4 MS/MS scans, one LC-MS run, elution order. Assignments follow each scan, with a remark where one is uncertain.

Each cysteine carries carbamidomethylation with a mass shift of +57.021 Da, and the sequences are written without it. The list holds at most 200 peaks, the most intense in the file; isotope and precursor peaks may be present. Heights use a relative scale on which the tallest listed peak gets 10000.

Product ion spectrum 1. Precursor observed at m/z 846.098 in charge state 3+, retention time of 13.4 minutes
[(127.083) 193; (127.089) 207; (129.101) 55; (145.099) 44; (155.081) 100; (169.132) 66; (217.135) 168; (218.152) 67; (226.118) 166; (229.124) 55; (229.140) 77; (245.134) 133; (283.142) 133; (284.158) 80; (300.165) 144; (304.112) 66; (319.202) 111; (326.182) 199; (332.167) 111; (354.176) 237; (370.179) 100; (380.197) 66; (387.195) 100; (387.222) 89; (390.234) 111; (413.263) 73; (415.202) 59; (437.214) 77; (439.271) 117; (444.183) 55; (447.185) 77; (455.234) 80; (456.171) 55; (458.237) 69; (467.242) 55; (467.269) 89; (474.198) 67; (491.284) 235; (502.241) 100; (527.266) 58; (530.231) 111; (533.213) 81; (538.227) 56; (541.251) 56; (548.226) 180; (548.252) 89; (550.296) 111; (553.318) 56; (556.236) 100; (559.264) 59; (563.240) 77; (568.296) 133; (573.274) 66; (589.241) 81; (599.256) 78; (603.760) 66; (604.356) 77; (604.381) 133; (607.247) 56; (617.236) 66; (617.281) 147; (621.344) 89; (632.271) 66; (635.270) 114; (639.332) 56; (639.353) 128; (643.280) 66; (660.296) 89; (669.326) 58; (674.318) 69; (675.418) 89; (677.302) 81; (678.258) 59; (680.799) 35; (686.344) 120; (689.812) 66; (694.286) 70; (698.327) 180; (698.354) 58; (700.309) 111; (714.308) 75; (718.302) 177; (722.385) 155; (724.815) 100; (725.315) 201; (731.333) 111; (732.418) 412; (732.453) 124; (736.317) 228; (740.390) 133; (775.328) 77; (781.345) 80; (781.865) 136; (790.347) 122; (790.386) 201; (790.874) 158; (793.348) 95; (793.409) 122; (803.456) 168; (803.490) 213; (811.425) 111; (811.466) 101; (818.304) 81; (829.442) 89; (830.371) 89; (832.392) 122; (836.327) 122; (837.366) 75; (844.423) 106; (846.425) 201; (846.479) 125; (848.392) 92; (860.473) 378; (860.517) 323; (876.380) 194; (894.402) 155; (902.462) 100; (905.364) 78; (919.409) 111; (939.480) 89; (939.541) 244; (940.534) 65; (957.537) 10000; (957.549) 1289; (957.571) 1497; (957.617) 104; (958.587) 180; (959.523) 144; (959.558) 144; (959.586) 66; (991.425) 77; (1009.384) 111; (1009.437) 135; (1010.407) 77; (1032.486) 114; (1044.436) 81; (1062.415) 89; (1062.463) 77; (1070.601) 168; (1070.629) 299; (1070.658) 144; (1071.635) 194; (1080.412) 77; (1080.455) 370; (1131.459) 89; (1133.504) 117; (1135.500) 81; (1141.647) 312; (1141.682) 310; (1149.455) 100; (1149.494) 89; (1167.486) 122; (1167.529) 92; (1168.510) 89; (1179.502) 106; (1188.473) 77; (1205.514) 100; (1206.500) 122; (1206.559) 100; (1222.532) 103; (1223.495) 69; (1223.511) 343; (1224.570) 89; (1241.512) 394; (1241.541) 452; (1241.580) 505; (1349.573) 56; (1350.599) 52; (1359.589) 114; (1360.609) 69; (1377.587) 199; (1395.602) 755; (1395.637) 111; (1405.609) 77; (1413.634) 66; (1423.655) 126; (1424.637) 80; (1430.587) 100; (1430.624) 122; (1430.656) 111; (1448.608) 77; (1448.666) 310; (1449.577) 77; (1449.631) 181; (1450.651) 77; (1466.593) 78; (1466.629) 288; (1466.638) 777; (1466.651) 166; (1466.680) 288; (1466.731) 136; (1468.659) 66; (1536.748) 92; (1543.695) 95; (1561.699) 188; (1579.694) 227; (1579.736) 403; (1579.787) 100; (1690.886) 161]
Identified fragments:
129.101: y1-H2O
155.081: int. PG
218.152: y2
226.118: int. PGA
283.142: int. PGAG
284.158: b3-CH4SO
300.165: int. NGK
304.112: int. SDT
319.202: y3
354.176: int. PGAGA
387.222: int. ITAT
390.234: y4
491.284: y5
604.356: y6
724.815: b15-H2O^2+
725.315: b15-NH3^2+
732.418: y8
781.345: b16-H2O^2+
781.865: b16-NH3^2+
803.456: y9
830.371: b17-NH3^2+
860.473: y10
894.402: b19-NH3^2+
939.541: y11-H2O
957.537: y11
1070.629: y12
1071.635: y12 isotope
1141.647: y13
1377.587: b14-H2O
1395.602: b14
1448.608: b15-H2O
1449.631: b15-NH3
1466.638: b15
1561.699: b16-H2O
1579.736: b16
Plausible peptides:
1. LM[+15.9949]SDTSTGTDANGKAIPGAGAITATAK (prob. 90%)
Bonds covered: 11 of 26

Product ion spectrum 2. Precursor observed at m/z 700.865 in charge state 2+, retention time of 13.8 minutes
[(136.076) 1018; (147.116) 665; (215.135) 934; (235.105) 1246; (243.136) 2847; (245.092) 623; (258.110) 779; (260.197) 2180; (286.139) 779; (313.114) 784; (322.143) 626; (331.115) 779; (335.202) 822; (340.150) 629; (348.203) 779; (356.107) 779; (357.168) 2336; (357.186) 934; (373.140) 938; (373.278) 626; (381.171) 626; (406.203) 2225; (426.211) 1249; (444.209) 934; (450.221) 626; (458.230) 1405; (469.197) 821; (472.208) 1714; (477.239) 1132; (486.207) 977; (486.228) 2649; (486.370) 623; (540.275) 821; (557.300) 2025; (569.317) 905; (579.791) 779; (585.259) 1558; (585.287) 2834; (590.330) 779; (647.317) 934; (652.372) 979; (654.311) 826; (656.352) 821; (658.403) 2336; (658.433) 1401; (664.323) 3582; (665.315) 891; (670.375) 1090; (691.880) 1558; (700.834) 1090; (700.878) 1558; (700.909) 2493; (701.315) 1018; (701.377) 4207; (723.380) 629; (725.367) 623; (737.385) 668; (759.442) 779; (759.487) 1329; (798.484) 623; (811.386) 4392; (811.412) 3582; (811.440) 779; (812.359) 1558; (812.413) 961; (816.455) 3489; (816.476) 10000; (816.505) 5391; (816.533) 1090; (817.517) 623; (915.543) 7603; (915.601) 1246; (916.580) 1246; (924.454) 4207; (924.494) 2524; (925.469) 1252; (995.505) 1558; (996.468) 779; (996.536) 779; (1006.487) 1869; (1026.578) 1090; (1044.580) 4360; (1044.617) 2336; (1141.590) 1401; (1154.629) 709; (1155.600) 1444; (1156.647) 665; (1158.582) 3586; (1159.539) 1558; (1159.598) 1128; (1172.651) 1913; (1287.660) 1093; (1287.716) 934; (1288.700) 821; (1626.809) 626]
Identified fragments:
136.076: imm. Y
215.135: a2
243.136: b2
406.203: b3
477.239: b4
579.791: y10^2+
664.323: y6
737.385: b6
811.386: y7
924.494: y8
995.505: y9
1158.582: y10
Plausible peptides:
1. LEYALFSQNSTK (prob. 45%)
2. IEYALFSQNSTK (prob. 45%)
I/L variants: identical fragment masses.

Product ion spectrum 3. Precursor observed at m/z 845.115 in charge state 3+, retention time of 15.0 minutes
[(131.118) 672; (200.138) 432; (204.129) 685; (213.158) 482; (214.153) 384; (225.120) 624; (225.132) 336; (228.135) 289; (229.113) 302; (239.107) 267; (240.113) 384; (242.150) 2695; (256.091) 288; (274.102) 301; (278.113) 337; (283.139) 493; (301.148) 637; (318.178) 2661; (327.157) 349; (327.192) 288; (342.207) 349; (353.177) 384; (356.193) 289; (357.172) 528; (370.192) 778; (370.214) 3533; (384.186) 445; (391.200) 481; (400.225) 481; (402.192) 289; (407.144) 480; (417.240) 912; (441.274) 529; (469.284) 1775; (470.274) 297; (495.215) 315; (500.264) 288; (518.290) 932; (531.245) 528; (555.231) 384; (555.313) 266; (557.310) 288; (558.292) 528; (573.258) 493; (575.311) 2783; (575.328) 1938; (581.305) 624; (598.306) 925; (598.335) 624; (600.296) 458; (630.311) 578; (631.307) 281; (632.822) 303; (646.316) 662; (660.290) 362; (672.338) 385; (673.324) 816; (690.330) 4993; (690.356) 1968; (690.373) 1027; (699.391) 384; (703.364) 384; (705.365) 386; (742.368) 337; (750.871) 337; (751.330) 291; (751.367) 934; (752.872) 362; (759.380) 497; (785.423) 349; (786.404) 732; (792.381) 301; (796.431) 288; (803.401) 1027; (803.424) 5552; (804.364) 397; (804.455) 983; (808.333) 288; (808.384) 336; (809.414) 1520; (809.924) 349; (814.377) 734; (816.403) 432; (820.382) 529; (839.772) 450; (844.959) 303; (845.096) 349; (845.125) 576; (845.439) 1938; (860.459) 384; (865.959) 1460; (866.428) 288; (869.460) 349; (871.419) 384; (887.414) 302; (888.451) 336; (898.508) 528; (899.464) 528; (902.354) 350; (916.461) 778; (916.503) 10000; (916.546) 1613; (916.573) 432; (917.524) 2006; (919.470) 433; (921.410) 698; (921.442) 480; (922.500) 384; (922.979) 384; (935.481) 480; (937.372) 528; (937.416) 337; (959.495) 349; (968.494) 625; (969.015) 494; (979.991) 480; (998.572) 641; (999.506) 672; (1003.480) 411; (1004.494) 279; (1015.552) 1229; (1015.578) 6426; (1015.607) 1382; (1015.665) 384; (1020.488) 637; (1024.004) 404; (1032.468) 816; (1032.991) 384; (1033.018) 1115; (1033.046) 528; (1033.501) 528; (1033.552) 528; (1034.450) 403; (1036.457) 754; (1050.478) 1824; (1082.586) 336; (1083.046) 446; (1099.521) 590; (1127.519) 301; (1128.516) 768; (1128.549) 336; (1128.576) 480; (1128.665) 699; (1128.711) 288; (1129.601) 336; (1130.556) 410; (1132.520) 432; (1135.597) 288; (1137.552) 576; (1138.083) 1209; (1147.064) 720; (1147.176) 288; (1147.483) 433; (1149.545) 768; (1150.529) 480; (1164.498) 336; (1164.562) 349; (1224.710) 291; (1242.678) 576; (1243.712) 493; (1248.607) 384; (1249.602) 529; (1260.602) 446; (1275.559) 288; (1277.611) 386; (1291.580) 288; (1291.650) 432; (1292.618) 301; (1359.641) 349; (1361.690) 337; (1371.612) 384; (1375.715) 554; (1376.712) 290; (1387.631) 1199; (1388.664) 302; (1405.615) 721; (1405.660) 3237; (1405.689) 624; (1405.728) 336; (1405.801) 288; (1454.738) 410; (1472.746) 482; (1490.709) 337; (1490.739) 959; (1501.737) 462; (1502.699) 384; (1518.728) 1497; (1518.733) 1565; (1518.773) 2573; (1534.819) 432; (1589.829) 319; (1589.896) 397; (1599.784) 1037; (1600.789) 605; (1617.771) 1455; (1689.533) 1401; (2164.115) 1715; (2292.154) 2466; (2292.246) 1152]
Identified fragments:
200.138: int. QV-CO
213.158: int. IV
214.153: a2
225.120: b2-NH3
228.135: int. QV
242.150: b2
256.091: int. TDG-H2O
274.102: int. TDG
278.113: int. YN
301.148: y3-NH3
318.178: y3
342.207: a3
353.177: b3-NH3
356.193: int. QQV
370.214: b3
391.200: int. YNI
400.225: y4-NH3
417.240: y4
469.284: b4
500.264: b9^2+
518.290: y5
557.310: y6-H2O
558.292: y6-NH3
575.311: y6
581.305: b5-NH3
598.306: b5
646.316: b11^2+
672.338: y7-H2O
673.324: y7-NH3
690.330: y7
750.871: b13-H2O^2+
751.367: b13-NH3^2+
759.380: y14-NH3^2+
785.423: y8-H2O
786.404: y8-NH3
803.424: y8
809.414: b14^2+
814.377: b7
860.459: y16^2+
865.959: b15^2+
871.419: b8
898.508: y9-H2O
899.464: y9-NH3
916.503: y9
922.500: b16^2+
959.495: y18-H2O^2+
968.494: y18^2+
979.991: b17^2+
999.506: b9
1015.578: y10
1024.004: y19-H2O^2+
1033.018: y19^2+
1128.549: b10
1128.665: y11
1138.083: y21-NH3^2+
1224.710: y12-H2O
1242.678: y12
1387.631: b12-H2O
1405.660: b12
1490.739: a13
1501.737: b13-NH3
1518.733: b13
1534.819: y14
1599.784: b14-H2O
1600.789: b14-H2O isotope
2164.115: y20
2292.154: y21
Plausible peptides:
1. LQQVETDGKEYNIVLLDGTVNGK (prob. 99%)
Bonds covered: 18 of 22

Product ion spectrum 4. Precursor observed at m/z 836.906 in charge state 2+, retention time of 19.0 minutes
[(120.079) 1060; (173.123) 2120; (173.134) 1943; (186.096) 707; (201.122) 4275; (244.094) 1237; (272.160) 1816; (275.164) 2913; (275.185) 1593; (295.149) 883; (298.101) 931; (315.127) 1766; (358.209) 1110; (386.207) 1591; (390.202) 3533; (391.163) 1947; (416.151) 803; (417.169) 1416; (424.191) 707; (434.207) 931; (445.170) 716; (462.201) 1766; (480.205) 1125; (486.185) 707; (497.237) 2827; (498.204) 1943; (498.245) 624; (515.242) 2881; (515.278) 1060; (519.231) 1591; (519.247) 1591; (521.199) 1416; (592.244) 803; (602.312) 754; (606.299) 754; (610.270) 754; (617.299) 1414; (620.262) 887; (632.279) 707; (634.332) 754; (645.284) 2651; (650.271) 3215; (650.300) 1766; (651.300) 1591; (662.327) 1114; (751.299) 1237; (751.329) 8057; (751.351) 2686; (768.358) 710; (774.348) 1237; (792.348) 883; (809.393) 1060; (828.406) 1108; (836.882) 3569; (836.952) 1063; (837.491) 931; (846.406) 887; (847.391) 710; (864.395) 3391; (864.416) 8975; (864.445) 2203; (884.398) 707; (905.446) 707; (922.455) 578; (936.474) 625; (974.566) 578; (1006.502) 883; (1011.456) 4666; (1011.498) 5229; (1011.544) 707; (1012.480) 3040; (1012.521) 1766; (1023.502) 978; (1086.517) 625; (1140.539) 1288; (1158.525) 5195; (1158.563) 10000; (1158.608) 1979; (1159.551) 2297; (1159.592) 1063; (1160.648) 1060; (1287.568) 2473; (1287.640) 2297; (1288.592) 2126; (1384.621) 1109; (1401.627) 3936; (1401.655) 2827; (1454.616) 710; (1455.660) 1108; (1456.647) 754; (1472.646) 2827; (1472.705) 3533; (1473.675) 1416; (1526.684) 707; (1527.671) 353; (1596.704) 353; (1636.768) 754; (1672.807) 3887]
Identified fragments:
120.079: imm. F
201.122: b2
244.094: int. NE
272.160: b3
315.127: int. ANE
358.209: a4
386.207: b4
390.202: y4
391.163: int. NEF
424.191: y8-NH3^2+
462.201: int. ANEF
497.237: b5-H2O
498.245: b5-H2O isotope
515.242: b5
519.247: y5
632.279: y6-H2O
645.284: b6-NH3
650.271: y6
662.327: b6
751.329: y7
792.348: b7-NH3
809.393: b7
846.406: y8-H2O
847.391: y8-NH3
864.416: y8
905.446: b8-NH3
922.455: b8
1006.502: b9-NH3
1011.498: y9
1023.502: b9
1140.539: y10-H2O
1158.563: y10
1287.568: y11
1384.621: y12-NH3
1401.627: y12
1455.660: b13
1472.646: y13
1526.684: b14
Plausible peptides:
1. SLANEFFLTMEDGAK (prob. 99%)
Bonds covered: 12 of 14

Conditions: Sample species: Pseudomonas syringae. Experimental condition: material: culture supernatant (secretome); medium: hrp-inducing minimal medium (HIM). Proteins were cut into peptides with trypsin. MS used: TripleTOF 5600.